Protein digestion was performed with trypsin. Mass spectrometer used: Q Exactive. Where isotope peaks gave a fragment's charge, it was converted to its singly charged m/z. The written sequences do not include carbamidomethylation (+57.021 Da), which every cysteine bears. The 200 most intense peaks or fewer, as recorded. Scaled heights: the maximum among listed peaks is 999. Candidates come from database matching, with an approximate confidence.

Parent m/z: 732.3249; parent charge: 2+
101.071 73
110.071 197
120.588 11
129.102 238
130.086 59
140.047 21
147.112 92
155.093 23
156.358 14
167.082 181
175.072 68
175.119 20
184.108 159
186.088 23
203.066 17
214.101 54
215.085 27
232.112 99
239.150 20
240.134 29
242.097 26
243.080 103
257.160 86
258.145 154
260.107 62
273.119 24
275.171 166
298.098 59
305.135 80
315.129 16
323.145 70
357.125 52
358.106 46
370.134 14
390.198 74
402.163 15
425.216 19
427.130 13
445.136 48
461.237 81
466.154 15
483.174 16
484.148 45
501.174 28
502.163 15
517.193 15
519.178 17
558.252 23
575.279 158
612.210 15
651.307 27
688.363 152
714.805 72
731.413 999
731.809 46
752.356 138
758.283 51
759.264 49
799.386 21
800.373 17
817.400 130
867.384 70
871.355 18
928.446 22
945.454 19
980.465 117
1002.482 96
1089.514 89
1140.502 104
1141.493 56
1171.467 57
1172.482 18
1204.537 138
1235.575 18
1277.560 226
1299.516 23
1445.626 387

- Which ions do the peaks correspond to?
  a1 101.071, y1-H2O 129.102, y1-NH3 130.086, y1 147.112, internal DS-CO 175.072, internal GQ 186.088, internal DS 203.066, a2 232.112, b2-H2O 242.097, b2-NH3 243.080, y2-H2O 257.160, y2-NH3 258.145, b2 260.107, internal SGQ 273.119, y2 275.171, internal GQE 315.129, b3-H2O 357.125, b3-NH3 358.106, y3 390.198, internal SGQE 402.163, b4-NH3 445.136, y4 461.237, b5-H2O 501.174, b5-NH3 502.163, b5 519.178, y5-NH3 558.252, y5 575.279, y6 688.363, b7-H2O 758.283, b7-NH3 759.264, y7-H2O 799.386, y7-NH3 800.373, y7 817.400, b8-H2O 871.355, y8-NH3 928.446, y8 945.454, y9 1002.482, y10 1089.514, b11-H2O 1171.467, y11 1204.537, b12-H2O 1299.516

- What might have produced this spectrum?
  QMDSGQELNADQK (99%)

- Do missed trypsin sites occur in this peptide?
  No.

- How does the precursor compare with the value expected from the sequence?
  Calculation gives m/z 732.3252, hence an error of -0.4 ppm.

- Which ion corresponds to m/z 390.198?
  m/z 390.198 is identified as y3, representing the last 3 residues (DQK), charge 1+.